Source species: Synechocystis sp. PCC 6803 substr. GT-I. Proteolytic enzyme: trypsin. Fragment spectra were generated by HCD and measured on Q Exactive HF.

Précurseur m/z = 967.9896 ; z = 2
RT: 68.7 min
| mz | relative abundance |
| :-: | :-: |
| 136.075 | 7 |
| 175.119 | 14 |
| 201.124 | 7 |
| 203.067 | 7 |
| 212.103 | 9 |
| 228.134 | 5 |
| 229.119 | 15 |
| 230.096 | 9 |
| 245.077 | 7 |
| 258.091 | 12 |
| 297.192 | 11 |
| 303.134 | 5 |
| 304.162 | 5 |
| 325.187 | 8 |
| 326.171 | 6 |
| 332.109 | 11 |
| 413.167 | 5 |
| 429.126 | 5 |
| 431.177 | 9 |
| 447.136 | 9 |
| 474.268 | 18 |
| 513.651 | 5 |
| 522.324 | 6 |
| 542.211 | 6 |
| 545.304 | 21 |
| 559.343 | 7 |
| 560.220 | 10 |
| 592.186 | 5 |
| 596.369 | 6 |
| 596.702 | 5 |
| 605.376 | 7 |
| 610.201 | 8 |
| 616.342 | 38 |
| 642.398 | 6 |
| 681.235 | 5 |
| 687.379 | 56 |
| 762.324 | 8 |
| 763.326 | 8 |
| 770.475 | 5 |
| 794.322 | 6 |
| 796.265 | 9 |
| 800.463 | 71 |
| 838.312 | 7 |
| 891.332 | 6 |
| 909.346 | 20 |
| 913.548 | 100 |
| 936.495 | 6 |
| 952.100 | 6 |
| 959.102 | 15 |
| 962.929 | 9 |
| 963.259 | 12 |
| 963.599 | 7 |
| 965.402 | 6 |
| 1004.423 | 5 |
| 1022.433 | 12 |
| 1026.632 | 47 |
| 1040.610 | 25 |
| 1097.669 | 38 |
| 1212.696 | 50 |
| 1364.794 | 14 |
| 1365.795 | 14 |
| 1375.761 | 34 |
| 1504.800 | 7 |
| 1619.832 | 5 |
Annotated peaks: 136.08 [imm. Y] | 175.12 [y1] | 201.12 [a2] | 203.07 [DS internal] | 229.12 [b2] | 245.08 [N(+0.98)E internal] | 304.16 [y2] | 332.11 [SN(+0.98)E internal] | 413.17 [b4-H2O] | 431.18 [b4] | 447.14 [DSN(+0.98)E internal] | 474.27 [y4] | 542.21 [b5-H2O] | 545.30 [y5] | 560.22 [b5] | 616.34 [y6] | 687.38 [y7] | 800.46 [y8] | 838.31 [b7] | 891.33 [b8-H2O] | 909.35 [b8] | 913.55 [y9] | 1004.42 [b9-H2O] | 1022.43 [b9] | 1026.63 [y10] | 1097.67 [y11] | 1212.70 [y12] | 1375.76 [y13] | 1504.80 [y14] | 1619.83 [y15]
Match: LDSN(+0.98)EYDAIILAAAGLER
Conf.: secure, 99%
Mods: deamidation on N4; Chemical formula: C84H135N21O31; Monoisotopic mass: 1933.9633 Da; Mass error: +0.7 ppm; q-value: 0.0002; Source protein: Porphobilinogen deaminase (hemC, P73660); Protein positions: 166-183; Protein's organism: Synechocystis sp.; Order not shown by the fragments: L1-D2, G15-L16